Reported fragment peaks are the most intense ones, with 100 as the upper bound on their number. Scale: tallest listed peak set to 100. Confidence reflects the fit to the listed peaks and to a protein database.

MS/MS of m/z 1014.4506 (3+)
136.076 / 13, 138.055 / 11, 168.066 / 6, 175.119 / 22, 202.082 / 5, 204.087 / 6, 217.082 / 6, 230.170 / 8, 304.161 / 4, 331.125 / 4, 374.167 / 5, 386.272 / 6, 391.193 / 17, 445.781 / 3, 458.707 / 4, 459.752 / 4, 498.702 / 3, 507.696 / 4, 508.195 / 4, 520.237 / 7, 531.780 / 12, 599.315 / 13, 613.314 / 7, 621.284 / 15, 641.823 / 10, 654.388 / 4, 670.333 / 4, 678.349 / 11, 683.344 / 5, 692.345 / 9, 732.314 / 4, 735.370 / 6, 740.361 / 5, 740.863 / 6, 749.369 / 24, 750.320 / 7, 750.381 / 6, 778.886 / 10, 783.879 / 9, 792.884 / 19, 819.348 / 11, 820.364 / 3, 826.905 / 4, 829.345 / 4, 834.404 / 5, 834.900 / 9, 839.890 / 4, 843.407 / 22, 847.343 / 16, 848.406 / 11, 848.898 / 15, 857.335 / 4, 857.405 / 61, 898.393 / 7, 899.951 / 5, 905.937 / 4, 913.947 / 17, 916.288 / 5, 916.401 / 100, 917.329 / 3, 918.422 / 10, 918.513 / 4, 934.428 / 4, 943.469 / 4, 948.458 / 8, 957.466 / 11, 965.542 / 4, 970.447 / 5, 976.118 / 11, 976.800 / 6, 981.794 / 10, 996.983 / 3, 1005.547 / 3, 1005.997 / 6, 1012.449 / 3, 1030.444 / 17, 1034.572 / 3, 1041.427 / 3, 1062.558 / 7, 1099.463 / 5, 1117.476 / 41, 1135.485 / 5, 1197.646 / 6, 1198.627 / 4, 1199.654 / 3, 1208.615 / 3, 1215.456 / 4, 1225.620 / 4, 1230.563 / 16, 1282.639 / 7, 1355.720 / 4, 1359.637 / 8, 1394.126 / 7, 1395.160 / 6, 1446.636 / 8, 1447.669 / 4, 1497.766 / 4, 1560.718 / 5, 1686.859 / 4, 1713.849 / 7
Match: [+229.1629]-RGPNYTSGYGTNSELSNPS[+79.9663]ETESER [99%]
Modifications: a TMT 6/10/11-plex tag on the N-terminus and phosphorylation on S19; Molecular formula: C119[13C]4H191N35[15N]O52P; Calculated monoisotopic mass: 3040.3250 Da; Precursor mass error: +1.6 ppm; Bond coverage: 20 of 24; Source protein: RNA-binding protein FXR1 (Fxr1, Q5XI81); Protein positions: 420-444; Taxon: Rattus norvegicus; Precursor neutral mass: 3040.330 Da; Order taken from the database: G2-N4, Y5-T6, S7-G8
Interpreted peaks:
| m/z | ion |
|---|---|
| 175.119 | y1 |
| 304.161 | y2 |
| 391.193 | y3 |
| 520.237 | y4 |
| 621.284 | y5 |
| 750.320 | y6 |
| 917.329 | y7 |
| 507.696 | y8(2+) |
| 1215.456 | y10 |
| 386.272 | b1 |
| 654.388 | b4 |
| 459.752 | b6(2+) |
| 1062.558 | b8 |
| 531.780 | b8(2+) |
| 1225.620 | b9 |
| 613.314 | b9(2+) |
| 1282.639 | b10 |
| 641.823 | b10(2+) |
| 692.345 | b11(2+) |
| 749.369 | b12(2+) |
| 792.884 | b13(2+) |
| 857.405 | b14(2+) |
| 913.947 | b15(2+) |
| 957.466 | b16(2+) |
| 374.167 | y3-17 |
| 732.314 | y6-18 |
| 819.348 | y7-98 |
| 916.401 | y8-98 |
| 458.707 | y8-98(2+) |
| 1030.444 | y9-98 |
| 1117.476 | y10-98 |
| 1230.563 | y11-98 |
| 1446.636 | y13-98 |
| 683.344 | b11-18(2+) |
| 740.361 | b12-18(2+) |
| 740.863 | b12-17(2+) |
| 783.879 | b13-18(2+) |
| 848.406 | b14-18(2+) |
| 848.898 | b14-17(2+) |
| 948.458 | b16-18(2+) |
| 981.794 | prec-98(3+) |
| 202.082 | int. NS |
| 217.082 | int. SE |
| 331.125 | int. NSE |
| 136.076 | imm(Y) |
| 230.170 | cleaved tag |
| 508.195 | y8(2+)+i |

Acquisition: The sample derives from Rattus norvegicus. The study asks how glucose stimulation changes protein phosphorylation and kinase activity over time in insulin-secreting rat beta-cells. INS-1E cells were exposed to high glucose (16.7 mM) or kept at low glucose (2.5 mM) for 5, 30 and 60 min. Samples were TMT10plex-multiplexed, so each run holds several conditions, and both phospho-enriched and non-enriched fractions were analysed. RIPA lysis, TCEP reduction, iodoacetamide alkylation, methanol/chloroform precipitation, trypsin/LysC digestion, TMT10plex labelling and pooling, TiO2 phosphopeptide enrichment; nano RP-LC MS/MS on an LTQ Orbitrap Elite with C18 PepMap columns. Sample details: strain: INS-1E; material: cell lysate; medium: Krebs-Ringer bicarbonate HEPES buffer; extract: TiO2 phosphopeptide-enriched; multiplexed conditions: high glucose 16.7 mM and low glucose 2.5 mM at 5, 30 and 60 min. The protein sample was treated with trypsin for digestion. MS/MS acquired on LTQ Orbitrap Elite.